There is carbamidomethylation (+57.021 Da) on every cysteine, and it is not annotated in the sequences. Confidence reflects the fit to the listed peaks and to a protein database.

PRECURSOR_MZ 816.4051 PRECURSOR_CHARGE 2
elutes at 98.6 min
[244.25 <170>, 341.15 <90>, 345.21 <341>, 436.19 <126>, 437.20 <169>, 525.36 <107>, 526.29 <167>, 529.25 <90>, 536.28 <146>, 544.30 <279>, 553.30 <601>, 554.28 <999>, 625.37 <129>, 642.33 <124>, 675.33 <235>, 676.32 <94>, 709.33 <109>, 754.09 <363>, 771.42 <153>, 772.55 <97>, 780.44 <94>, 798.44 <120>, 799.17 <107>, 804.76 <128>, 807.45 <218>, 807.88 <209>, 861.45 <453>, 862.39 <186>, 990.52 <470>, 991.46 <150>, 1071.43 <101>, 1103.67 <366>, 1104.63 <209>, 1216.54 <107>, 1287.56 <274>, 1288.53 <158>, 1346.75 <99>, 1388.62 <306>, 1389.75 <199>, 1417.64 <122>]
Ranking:
1. TLANELEWMQATPK (0.99)
PTMs: none; Formula: C72H114N18O23S; Theoretical neutral mass: 1630.8025 Da; Intensity explained: 62%; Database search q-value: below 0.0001; Protein: ABC transporter domain-containing protein (AB1Y20_018823, A0AB34JPB3); Protein positions: 352-365; Protein's organism: Prymnesium parvum; Measured neutral mass: 1630.796 Da; Order not shown by the fragments: T1-L2, N4-E5, P13-K14
Annotation:
m/z 244.25: y2
m/z 345.21: y3
m/z 544.30: y5
m/z 675.33: y6
m/z 861.45: y7
m/z 990.52: y8
m/z 1103.67: y9
m/z 1346.75: y11
m/z 1417.64: y12
m/z 709.33: y12²⁺
m/z 529.25: b5
m/z 642.33: b6
m/z 771.42: b7
m/z 1216.54: b10
m/z 1287.56: b11
m/z 1388.62: b12
m/z 526.29: y5-H2O
m/z 625.37: b6-NH3
m/z 1071.43: b9-NH3
m/z 807.45: precursor-H2O²⁺
m/z 676.32: y6 iso1
m/z 772.55: b7 iso1
m/z 862.39: y7 iso1
m/z 991.46: y8 iso1
m/z 1104.63: y9 iso1
m/z 1288.53: b11 iso1
m/z 1389.75: b12 iso1

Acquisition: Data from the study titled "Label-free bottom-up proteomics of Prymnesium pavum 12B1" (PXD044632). Taxonomy: Prymnesium parvum. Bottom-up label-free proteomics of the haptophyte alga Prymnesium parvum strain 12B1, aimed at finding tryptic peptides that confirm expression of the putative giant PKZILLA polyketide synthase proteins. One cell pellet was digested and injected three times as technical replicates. The sample: strain: 12B1; material: lyophilized cell pellet; extract: tryptic peptides (urea/SDS lysate). The proteins had been digested by trypsin. Spectra from Orbitrap Fusion, fragmentation method CID. MS2 resolution: low (0.5 m/z tolerance).